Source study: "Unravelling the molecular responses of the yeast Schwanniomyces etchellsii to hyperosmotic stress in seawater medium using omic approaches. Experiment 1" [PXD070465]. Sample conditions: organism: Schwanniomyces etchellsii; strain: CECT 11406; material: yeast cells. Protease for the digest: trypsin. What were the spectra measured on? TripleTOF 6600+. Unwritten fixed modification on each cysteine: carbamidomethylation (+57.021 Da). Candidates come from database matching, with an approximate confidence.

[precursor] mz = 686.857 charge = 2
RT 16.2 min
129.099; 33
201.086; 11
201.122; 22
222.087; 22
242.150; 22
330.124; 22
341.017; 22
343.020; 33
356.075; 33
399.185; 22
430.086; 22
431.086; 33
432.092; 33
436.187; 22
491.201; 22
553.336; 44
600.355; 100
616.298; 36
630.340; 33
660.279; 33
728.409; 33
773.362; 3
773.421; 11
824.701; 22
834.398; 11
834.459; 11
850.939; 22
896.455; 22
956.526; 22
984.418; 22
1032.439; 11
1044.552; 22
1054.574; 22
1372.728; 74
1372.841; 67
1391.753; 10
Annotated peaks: [(600.355, "y5"), (728.409, "y6 +Q"), (956.526, "y8 +DI"), (201.122, "b2 +LS"), (773.362, "b7"), (399.185, "b4-H2O")]
ID: LSESDIQPQLSR
Estimated confidence: very likely
Molecular formula: C57H97N17O22 | Monoisotopic mass: 1371.6994 Da | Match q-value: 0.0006 | Stretches of unproven order: L1-S2, E3-S4, D5-I6, P8-R12